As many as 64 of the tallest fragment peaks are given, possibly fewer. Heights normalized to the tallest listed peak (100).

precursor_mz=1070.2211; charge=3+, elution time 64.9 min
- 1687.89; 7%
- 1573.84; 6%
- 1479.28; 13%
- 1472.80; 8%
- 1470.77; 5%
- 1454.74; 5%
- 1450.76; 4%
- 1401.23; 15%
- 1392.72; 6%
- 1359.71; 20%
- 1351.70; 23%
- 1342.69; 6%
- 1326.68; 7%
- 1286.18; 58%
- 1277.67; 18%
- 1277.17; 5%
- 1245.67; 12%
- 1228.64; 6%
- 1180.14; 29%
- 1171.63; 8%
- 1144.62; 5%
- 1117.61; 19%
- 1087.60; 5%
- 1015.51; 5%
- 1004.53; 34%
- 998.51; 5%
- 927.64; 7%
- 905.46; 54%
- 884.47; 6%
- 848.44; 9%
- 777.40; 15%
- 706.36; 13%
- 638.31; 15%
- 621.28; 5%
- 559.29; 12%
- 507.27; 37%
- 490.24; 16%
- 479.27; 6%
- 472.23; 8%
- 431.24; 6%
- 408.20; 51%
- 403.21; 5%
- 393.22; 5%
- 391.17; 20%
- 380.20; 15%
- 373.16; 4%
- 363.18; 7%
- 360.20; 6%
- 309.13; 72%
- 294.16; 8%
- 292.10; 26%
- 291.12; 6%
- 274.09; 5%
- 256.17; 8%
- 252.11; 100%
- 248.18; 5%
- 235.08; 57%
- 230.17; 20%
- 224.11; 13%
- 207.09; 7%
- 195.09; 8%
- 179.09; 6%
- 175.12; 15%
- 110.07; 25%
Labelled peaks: 175.12: y1+ +R, 360.20: y3+ +GQ, 431.24: y4+ +A, 559.29: y6+ +GA, 706.36: y7+ +F, 777.40: y8+ +A, 848.44: y9+ +A, 905.46: y10+ +G, 1004.53: y11+ +V, 1117.61: y12+ +L, 1245.67: y13+ +Q, 1359.71: y14+ +N, 1472.80: y15+ +L, 1573.84: y16+ +T, 1687.89: y17+ +N, 1087.60: y19++ +K(+229.16)E, 1144.62: y20++ +N, 1180.14: y21++ +A, 1286.18: y23++ +PD, 1351.70: y24++ +M, 1401.23: y25++ +V, 1450.76: y26++ +V, 1479.28: y27++ +G, 252.11: b2+ +NH, 309.13: b3+ +G, 408.20: b4+ +V, 507.27: b5+ +V, 638.31: b6+ +M, 1392.72: b11+, 1228.64: y13-NH3+, 1342.69: y14-NH3+, 1171.63: y21-NH3++, 1277.17: y23-H2O++, 1277.67: y23-NH3++, 1470.77: y27-NH3++, 235.08: b2-NH3+, 291.12: b3-H2O+, 292.10: b3-NH3+, 391.17: b4-NH3+, 490.24: b5-NH3+, 621.28: b6-NH3+, 224.11: a2+, 380.20: a4+, 479.27: a5+, 195.09: internal HG, 256.17: internal GVV, 294.16: internal HGV, 393.22: internal HGVV, 884.47: internal PDANK(+229.16)E, 110.07: immonium H, 230.17: tag ion
Leading candidate: NHGVVMPDANK(+229.16)ENTLNQLVGAAFGAAGQR 99%
Modified residues: a TMT 6/10/11-plex tag on K11 | Calculated monoisotopic mass: 3207.6410 Da | Error: +0.1 ppm | Matched intensity: 93% | Cleavages seen: 24 of 28 | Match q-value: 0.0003 | Protein: Methylmalonate-semialdehyde/malonate-semialdehyde dehydrogenase [acylating], mitochondrial (Aldh6a1, Q9EQ20) | Protein positions: 288-316 | Measured neutral mass: 3207.641 Da

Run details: This sample is of Mus musculus origin. Experimental condition: strain: C57BL/6N; sex: male and female mixed in TMT set. Digest: trypsin. Mass spectrometer Orbitrap Exploris 240, fragmentation HCD.